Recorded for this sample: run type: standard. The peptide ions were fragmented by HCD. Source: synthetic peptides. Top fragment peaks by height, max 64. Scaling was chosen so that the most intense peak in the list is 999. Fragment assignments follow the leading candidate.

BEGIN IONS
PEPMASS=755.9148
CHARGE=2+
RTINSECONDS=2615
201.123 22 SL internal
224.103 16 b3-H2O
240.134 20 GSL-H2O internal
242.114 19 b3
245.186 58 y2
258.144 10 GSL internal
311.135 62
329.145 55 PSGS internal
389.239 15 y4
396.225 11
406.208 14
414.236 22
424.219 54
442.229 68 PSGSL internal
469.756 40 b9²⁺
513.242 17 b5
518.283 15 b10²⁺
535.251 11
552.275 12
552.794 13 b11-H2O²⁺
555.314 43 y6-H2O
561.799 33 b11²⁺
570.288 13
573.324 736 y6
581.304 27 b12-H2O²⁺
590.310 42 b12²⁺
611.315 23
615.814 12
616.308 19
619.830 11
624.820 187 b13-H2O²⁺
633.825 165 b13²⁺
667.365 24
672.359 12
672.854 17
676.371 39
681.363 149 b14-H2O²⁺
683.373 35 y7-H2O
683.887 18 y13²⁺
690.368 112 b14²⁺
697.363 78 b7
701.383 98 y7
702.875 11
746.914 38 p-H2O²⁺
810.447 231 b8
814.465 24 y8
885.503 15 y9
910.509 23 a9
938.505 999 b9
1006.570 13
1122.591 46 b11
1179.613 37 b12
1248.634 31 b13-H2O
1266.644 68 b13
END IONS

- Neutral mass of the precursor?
  1509.815 Da, i.e. (m/z − 1.00728) × 2.

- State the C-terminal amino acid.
  It is leucine or isoleucine (L/I).

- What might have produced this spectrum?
  SGPDRIALQPSGSLL
Estimated confidence: confident, 99%

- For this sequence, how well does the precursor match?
  Theory gives m/z 755.9148; the error is then 0.0 ppm.

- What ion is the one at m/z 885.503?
  m/z 885.503 is identified as y9, representing the last 9 residues (ALQPSGSLL), charge 1+.

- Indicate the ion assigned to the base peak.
  The m/z 938.505 peak is b9, meaning the first 9 residues (SGPDRIALQ), charge 1+.

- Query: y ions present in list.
  y2, y4, y6, y7, y8, y9 and y13.